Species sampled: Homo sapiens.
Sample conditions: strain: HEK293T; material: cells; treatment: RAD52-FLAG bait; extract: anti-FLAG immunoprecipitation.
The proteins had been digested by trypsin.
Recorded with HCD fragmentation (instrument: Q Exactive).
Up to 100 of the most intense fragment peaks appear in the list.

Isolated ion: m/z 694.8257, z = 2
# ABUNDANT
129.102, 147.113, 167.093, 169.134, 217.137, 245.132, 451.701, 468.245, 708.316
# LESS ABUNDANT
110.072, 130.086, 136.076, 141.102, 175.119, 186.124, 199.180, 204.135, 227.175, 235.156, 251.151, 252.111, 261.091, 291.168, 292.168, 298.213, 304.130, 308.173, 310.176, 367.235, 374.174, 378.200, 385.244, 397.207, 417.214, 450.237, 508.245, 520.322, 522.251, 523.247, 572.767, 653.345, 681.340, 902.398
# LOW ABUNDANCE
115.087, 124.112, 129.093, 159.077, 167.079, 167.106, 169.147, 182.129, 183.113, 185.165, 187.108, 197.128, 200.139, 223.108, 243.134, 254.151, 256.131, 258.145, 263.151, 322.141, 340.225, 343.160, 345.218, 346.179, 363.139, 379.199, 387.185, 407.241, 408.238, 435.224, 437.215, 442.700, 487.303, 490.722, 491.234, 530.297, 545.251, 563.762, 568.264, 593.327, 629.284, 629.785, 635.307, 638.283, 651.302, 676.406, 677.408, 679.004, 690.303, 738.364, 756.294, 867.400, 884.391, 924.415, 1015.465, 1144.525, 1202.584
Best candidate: LMELH[Carbamidomethyl]GEGSSSGK, probability 0.90
Modifications: carbamidomethylation on H5
Elemental formula: C56H93N17O22S
Share of listed intensity explained: 48%
Bonds covered: 12 of 12
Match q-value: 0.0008
Source protein: Small ribosomal subunit protein eS1 (RPS3A, P61247)
Organism: Homo sapiens
Neutral mass: 1387.637 Da
Order not fixed by the main ion series: none
Interpreted peaks:
147.113	y1
204.135	y2
291.168	y3
378.200	y4
522.251	y6
651.302	y7
708.316	y8
902.398	y9
451.701	y9++
1015.465	y10
508.245	y10++
1144.525	y11
572.767	y11++
638.283	y12++
245.132	b2
374.174	b3
681.340	b5
738.364	b6
867.400	b7
924.415	b8
129.102	y1-H2O
130.086	y1-NH3
186.124	y2-H2O
187.108	y2-NH3
690.303	y8-H2O
884.391	y9-H2O
442.700	y9-H2O++
563.762	y11-H2O++
629.284	y12-H2O++
217.137	a2
346.179	a3
653.345	a5
437.215	int(ELH[Carbamidomethyl])
110.072	H immonium
629.785	y12-H2O++ isotope